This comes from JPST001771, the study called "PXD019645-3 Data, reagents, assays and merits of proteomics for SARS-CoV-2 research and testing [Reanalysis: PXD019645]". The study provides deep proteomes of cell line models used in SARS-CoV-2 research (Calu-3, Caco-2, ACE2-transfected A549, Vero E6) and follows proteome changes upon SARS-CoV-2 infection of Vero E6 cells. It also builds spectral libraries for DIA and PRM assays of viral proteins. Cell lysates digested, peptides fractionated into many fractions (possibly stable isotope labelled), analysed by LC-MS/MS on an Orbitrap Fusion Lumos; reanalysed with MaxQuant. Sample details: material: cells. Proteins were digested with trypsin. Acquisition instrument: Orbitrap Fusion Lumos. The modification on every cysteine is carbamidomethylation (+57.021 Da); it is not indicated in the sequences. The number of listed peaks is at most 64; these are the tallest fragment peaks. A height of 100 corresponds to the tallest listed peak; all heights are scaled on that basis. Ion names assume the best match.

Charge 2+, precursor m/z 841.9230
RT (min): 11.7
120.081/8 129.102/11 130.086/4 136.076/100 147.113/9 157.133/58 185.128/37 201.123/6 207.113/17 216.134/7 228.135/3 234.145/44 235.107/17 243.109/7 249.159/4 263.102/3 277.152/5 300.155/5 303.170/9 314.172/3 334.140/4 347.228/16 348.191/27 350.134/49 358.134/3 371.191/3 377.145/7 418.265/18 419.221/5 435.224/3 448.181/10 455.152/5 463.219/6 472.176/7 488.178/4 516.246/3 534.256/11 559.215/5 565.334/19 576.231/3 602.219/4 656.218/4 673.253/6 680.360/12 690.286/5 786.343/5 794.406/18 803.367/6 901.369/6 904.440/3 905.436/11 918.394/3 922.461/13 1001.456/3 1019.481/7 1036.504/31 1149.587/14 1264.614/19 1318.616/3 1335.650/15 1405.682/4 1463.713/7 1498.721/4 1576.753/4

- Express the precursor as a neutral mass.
  With 1.00728 as the proton mass, (m/z − 1.00728) × 2 = 1681.831 Da.

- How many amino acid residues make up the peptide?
  15 residues long.

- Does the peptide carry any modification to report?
  No, nothing to report.

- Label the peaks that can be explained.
  147.113 = y1 +K, 234.145 = y2 +S, 347.228 = y3 +I, 418.265 = y4 +A, 565.334 = y5 +F, 680.360 = y6 +D, 794.406 = y7 +N, 922.461 = y8 +Q, 1036.504 = y9 +N, 1149.587 = y10 +L, 1264.614 = y11 +D, 1335.650 = y12 +A, 1498.721 = y13 +Y, 185.128 = b2 +AI, 348.191 = b3 +Y, 534.256 = b5 +AD, 129.102 = y1-H2O, 130.086 = y1-NH3, 216.134 = y2-H2O, 905.436 = y8-NH3, 1019.481 = y9-NH3, 516.246 = b5-H2O, 1318.616 = b12-H2O, 157.133 = a2, 201.123 = int IS, 207.113 = int YA-CO, 228.135 = int LN, 235.107 = int YA, 243.109 = int NQ, 249.159 = int IY-CO, 263.102 = int DF, 277.152 = int IY, 300.155 = int ADL, 334.140 = int DFA, 350.134 = int YAD, 358.134 = int QND, 377.145 = int NDF, 448.181 = int NDFA, 463.219 = int IYAD, 472.176 = int NQND, 120.081 = F immonium, 136.076 = Y immonium

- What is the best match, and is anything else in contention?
  AIYADLNQNDFAISK (prob. 99%)

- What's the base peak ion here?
  The peak at m/z 136.076 comes from Y immonium, that is, the immonium ion of tyrosine.

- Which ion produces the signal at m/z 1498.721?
  m/z 1498.721 is y13: the last 13 residues (YADLNQNDFAISK), charge 1+.

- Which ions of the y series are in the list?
  y1, y2, y3, y4, y5, y6, y7, y8, y9, y10, y11, y12 and y13.

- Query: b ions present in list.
  b2, b3 and b5.